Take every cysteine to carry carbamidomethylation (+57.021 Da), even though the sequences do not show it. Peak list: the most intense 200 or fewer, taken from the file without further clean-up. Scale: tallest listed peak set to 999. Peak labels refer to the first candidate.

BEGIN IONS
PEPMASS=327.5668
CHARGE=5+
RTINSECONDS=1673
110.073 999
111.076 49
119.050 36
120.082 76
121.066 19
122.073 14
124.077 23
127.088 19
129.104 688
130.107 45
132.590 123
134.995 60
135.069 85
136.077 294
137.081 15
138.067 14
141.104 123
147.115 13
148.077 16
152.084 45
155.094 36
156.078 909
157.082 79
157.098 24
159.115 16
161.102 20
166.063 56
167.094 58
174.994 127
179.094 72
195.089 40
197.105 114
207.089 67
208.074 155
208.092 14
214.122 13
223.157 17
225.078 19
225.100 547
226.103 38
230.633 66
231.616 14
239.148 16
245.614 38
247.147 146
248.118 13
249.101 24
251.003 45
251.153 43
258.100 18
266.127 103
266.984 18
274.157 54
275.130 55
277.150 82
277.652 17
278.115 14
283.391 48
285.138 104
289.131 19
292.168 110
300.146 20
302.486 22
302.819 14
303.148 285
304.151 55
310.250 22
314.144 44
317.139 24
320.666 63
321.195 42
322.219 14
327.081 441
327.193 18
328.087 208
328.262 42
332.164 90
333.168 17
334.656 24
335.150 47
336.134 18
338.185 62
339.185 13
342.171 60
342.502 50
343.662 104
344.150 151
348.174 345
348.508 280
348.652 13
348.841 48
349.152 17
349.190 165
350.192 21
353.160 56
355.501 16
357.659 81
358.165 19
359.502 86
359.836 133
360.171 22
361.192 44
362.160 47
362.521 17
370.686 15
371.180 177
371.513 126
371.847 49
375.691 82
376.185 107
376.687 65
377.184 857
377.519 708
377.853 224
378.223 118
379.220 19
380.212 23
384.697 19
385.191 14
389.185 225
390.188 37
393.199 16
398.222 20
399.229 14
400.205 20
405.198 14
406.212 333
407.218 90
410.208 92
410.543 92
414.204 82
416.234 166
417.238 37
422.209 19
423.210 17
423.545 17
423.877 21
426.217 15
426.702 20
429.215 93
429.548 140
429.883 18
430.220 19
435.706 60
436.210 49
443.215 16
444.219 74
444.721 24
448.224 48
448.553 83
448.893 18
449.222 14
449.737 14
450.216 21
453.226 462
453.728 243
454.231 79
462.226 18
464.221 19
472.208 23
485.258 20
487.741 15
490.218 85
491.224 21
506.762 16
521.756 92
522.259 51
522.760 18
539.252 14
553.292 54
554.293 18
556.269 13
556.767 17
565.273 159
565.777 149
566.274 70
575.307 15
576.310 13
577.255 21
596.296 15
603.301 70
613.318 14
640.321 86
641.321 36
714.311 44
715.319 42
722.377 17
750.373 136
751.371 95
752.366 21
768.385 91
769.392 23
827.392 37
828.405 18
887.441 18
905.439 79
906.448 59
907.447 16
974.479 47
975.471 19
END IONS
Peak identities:
y1 156.08
y2 303.15
y3 416.23
y4 553.29
y4++ 277.15
y5 640.32
y5++ 320.67
y6 768.39
y6++ 384.70
y7 905.44
y7++ 453.23
y7+++ 302.49
y8++ 521.76
y8+++ 348.17
y9++ 565.27
y9+++ 377.18
y10+++ 410.21
y11+++ 429.22
y12+++ 448.22
b2 292.17
b3 349.19
b4 406.21
y1-H2O 138.07
y2-H2O 285.14
y3-H2O 398.22
y6-H2O 750.37
y6-H2O++ 375.69
y6-NH3++ 376.19
y7-H2O 887.44
y7-H2O++ 444.22
y9-H2O++ 556.27
b2-H2O 274.16
b4-NH3 389.19
a3 321.20
internal GV-CO 129.10
internal GV 157.10
internal SH-CO 197.11
internal SH-H2O 207.09
internal GGV 214.12
internal HL-CO 223.16
internal SH 225.10
internal HL 251.15
internal HQ 266.13
internal YGG 278.12
internal HQS-H2O 335.15
internal SHL 338.19
internal SHH-H2O 344.15
internal HQS 353.16
internal SHH 362.16
internal SHLF 485.26
internal SHHQ 490.22
H immonium 110.07
F immonium 120.08
Y immonium 136.08
H immonium 13C 111.08
internal GV-CO 13C 130.11
Y immonium 13C 137.08
y1 13C 157.08
internal SH-H2O 13C 208.09
internal SH 13C 226.10
y4++ 13C 277.65
y7+++ 13C 302.82
y2 13C 304.15
internal SHL 13C 339.19
y8+++ 13C 348.51
y8+++ 13C2 348.84
b3 13C 350.19
y6-NH3++ 13C 376.69
y9+++ 13C 377.52
y9+++ 13C2 377.85
b4-NH3 13C 390.19
b4 13C 407.22
y10+++ 13C 410.54
y3 13C 417.24
y11+++ 13C 429.55
y11+++ 13C2 429.88
y11+++ 13C3 430.22
y7-H2O++ 13C 444.72
y7++ 13C 453.73
y7++ 13C2 454.23
internal SHHQ 13C 491.22
y8++ 13C 522.26
y8++ 13C2 522.76
y4 13C 554.29
y9-H2O++ 13C 556.77
y9++ 13C 565.78
y9++ 13C2 566.27
y5 13C 641.32
y6-H2O 13C 751.37
y6 13C 769.39
y7 13C 906.45
y7 13C2 907.45
Peptide candidates:
1. KYGGVSHHQSHLFH (0.99)
Modified residues: none; Calculated monoisotopic mass: 1632.7910 Da; Precursor mass error: +4.1 ppm; Share of listed intensity explained: 71%; Bond coverage: 12 of 13; Order not shown by the fragments: K1-Y2

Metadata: Taxonomy: Homo sapiens. Fragmentation technique: HCD.